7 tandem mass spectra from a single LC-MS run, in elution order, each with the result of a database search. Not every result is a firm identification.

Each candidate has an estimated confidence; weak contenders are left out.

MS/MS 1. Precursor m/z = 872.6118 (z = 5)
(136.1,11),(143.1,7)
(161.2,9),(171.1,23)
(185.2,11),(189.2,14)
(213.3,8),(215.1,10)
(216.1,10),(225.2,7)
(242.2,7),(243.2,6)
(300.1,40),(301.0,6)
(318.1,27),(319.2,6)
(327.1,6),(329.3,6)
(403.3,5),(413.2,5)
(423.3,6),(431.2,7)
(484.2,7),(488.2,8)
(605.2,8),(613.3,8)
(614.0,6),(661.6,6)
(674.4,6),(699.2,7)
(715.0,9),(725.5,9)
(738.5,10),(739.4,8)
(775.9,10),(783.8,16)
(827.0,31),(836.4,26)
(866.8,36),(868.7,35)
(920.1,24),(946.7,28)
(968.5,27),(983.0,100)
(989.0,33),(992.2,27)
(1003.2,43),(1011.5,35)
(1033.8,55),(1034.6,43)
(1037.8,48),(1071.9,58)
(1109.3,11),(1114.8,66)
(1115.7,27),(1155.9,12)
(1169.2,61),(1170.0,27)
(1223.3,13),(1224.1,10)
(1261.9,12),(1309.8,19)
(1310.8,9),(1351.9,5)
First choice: not identified

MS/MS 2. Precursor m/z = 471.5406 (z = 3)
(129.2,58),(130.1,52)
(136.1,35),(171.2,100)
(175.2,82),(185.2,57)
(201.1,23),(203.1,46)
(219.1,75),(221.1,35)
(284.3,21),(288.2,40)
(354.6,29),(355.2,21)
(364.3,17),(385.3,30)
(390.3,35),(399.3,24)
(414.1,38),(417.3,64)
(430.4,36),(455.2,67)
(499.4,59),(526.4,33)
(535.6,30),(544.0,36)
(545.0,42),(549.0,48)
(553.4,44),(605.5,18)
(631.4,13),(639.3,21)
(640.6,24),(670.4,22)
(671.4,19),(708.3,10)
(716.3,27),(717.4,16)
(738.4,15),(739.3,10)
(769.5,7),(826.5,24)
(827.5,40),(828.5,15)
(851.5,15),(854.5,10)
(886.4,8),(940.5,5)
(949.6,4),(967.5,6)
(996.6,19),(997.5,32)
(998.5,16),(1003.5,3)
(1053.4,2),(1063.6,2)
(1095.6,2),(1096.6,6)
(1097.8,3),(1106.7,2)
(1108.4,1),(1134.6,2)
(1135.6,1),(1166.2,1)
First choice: none found

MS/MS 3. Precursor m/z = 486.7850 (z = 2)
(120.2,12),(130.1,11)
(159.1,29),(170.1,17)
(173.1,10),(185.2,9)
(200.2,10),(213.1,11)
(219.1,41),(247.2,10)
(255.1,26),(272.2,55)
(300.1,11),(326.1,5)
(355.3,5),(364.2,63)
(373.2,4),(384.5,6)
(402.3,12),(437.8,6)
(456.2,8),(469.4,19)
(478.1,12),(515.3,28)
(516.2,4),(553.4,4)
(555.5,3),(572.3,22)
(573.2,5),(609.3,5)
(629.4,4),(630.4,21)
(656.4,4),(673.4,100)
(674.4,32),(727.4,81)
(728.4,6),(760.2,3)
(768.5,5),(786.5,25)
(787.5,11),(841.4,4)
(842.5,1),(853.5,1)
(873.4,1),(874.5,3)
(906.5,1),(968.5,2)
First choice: WLTGLNLR
Posterior probability: 95%
Peak annotations: [(402.3, "y_3"), (515.3, "y_4"), (572.3, "y_5"), (673.4, "y_6"), (786.5, "y_7"), (300.1, "b_2"), (656.4, "y_6-NH3"), (768.5, "y_7-H2O"), (553.4, "b_5-H2O"), (272.2, "a_2"), (373.2, "a_3"), (516.2, "y_4 isotope"), (573.2, "y_5 isotope"), (674.4, "y_6 isotope"), (787.5, "y_7 isotope")]

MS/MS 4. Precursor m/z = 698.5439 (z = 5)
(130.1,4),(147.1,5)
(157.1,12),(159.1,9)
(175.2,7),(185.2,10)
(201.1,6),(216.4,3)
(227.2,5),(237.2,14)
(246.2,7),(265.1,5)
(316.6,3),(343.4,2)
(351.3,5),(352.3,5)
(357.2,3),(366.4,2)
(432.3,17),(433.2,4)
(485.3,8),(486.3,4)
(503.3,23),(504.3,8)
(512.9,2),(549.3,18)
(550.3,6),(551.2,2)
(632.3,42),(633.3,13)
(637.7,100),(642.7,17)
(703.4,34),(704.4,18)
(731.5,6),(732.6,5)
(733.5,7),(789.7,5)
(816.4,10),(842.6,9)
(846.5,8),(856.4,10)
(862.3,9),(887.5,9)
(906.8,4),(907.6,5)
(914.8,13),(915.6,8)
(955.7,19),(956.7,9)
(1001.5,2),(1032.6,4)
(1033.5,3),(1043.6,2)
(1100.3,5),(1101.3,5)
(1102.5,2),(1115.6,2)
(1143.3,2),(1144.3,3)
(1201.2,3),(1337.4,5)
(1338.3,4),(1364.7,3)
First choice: not identified

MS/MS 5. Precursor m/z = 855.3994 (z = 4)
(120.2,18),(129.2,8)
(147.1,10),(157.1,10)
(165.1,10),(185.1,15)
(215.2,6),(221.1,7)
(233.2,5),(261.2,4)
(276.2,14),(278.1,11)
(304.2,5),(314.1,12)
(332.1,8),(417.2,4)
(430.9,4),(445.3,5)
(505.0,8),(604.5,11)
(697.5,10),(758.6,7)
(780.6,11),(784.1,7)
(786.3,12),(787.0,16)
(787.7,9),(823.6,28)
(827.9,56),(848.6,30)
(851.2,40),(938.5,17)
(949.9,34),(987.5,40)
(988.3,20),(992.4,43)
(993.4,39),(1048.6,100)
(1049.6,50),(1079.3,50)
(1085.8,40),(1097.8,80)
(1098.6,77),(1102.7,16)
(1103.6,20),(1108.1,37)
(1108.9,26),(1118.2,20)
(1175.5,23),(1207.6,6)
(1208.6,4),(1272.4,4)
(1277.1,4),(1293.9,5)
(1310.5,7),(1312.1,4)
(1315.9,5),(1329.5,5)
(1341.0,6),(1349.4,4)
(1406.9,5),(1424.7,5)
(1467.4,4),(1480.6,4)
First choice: no reliable match

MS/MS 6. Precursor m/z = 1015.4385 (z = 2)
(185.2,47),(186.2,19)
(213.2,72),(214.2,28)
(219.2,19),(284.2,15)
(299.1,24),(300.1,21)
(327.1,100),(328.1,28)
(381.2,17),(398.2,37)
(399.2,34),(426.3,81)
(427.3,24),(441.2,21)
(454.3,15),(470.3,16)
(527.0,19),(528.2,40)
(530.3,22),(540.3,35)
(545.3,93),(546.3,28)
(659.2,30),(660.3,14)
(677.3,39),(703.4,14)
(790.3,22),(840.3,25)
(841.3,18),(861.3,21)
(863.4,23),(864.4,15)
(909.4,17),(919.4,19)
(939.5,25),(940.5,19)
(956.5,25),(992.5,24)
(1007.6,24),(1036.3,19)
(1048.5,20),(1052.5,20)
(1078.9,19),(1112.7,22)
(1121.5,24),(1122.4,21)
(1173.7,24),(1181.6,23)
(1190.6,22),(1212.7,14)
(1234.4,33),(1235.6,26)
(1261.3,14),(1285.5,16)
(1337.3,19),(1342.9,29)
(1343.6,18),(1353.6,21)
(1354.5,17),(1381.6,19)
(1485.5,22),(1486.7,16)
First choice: VLADMFGEEESYNPDNVT
Posterior probability: 99%
Peak annotations: [(219.2, "y_2"), (545.3, "y_5"), (909.4, "y_8"), (1353.6, "y_12"), (213.2, "b_2"), (284.2, "b_3"), (530.3, "b_5"), (677.3, "b_6"), (863.4, "b_8"), (992.5, "b_9"), (1121.5, "b_10"), (1485.5, "b_13"), (528.2, "y_5-NH3"), (381.2, "b_4-H2O"), (1190.6, "b_11-H2O"), (185.2, "a_2"), (1343.6, "a_12"), (659.2, "y_6 or b_6-H2O"), (546.3, "y_5 isotope"), (864.4, "b_8 isotope"), (1122.4, "b_10 isotope"), (1354.5, "y_12 isotope"), (1486.7, "b_13 isotope")]

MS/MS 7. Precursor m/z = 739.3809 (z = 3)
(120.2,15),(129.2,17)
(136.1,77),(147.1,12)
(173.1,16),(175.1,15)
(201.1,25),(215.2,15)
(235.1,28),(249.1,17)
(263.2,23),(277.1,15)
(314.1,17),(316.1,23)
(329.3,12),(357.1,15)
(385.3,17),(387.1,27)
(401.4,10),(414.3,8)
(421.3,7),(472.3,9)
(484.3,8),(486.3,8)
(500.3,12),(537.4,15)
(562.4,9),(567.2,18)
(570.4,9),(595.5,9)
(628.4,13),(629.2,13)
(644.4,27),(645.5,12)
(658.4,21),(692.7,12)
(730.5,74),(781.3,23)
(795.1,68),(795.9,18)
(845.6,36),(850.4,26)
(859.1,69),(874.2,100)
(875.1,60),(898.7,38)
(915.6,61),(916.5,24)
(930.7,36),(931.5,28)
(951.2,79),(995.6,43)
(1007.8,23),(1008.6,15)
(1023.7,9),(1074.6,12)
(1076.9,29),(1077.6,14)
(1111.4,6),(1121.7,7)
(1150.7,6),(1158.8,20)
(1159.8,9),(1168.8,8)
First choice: CVIALQEGDVDTLDRTAGAIR
Posterior probability: 95%
Peak annotations: [(175.1, "y_1"), (537.4, "y_10++"), (644.4, "y_12++"), (730.5, "y_14++"), (795.1, "y_15++"), (859.1, "y_16++"), (915.6, "y_17++"), (951.2, "y_18++"), (1007.8, "y_19++"), (316.1, "b_3"), (387.1, "b_4"), (500.3, "b_5"), (628.4, "b_6"), (421.3, "y_8-H2O++")]

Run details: Sample origin: Mus musculus. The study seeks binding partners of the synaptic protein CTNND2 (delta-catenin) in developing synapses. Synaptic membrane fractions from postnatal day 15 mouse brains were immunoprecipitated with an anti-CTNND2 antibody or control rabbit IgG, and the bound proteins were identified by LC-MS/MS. Sample details: strain: Swiss; material: brain synaptic membrane fraction; time: postnatal day 15. Protease used: trypsin. Instrument: Orbitrap Fusion, HCD. Expect fragment mass errors of up to 0.5 m/z.